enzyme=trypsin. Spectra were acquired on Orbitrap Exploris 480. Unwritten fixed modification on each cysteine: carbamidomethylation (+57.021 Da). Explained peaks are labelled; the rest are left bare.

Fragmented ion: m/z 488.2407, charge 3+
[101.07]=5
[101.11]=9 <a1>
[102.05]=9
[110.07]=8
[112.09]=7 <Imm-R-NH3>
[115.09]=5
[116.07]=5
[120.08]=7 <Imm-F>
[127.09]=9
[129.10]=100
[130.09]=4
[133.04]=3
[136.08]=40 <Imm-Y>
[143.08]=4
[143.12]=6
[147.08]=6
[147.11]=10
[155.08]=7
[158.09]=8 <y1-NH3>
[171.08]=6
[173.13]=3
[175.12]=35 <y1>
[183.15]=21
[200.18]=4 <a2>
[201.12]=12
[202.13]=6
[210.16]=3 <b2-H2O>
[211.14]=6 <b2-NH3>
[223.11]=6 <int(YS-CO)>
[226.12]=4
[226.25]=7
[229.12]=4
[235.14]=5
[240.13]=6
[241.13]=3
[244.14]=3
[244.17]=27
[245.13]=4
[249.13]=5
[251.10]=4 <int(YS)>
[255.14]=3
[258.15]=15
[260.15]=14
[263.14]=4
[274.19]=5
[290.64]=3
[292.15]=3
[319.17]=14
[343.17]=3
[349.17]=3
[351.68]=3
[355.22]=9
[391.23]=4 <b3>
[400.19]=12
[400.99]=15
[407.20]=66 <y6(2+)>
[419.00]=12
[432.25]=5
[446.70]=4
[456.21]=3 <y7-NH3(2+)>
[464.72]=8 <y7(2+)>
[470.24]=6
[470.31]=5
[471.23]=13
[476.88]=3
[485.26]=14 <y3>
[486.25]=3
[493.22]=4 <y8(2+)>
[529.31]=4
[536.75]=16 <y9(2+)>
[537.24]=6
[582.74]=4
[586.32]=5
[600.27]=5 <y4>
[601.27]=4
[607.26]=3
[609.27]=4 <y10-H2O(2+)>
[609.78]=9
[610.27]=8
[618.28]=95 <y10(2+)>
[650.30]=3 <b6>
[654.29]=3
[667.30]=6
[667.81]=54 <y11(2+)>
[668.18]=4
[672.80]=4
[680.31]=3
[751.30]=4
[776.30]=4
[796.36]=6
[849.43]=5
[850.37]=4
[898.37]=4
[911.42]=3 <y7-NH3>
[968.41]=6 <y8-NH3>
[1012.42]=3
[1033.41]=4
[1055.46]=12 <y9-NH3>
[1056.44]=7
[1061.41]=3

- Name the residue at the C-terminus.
  Residue: arginine (R).

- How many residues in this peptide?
  Length: 12 residues.

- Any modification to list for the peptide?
  Modifications to report: none.

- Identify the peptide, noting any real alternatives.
  KVYSGDGRDFYR
P(correct): 99%
Other possibilities: none in contention

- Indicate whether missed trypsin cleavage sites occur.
  Total missed: 2 (after K1 and R8).

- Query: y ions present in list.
  y1, y3, y4, y6, y7, y8, y9, y10 and y11.

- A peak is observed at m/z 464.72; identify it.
  m/z: 464.72 | Ion: y7(2+) | Description: the last 7 residues (DGRDFYR), charge 2+